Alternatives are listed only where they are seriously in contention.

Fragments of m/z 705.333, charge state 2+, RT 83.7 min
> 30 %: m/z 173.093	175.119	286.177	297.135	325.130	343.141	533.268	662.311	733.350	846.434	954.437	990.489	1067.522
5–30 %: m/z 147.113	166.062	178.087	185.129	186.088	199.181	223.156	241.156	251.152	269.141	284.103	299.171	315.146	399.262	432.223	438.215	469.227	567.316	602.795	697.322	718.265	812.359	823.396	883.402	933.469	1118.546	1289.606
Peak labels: y1 175.119 | a1 178.087 | internal IA 185.129 | internal HI-CO 223.156 | internal HI 251.152 | a2 315.146 | b2-H2O 325.130 | b2 343.141 | b3-H2O 438.215 | y3 469.227 | y10²⁺ 602.795 | y6 812.359 | y7 883.402 | y8 954.437 | y9 1067.522
Candidate: (+42.01)-YHIAADVEYMR
Probability correct: 75%
Runners-up: none

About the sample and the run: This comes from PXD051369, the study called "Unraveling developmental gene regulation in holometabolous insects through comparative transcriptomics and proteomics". Sample origin: Bombyx mori. Sample details: material: whole animal; time: pupa, day 3 post-pupation; stage: pupa. Digested with trypsin. Recorded with HCD fragmentation (instrument: Orbitrap Exploris 480).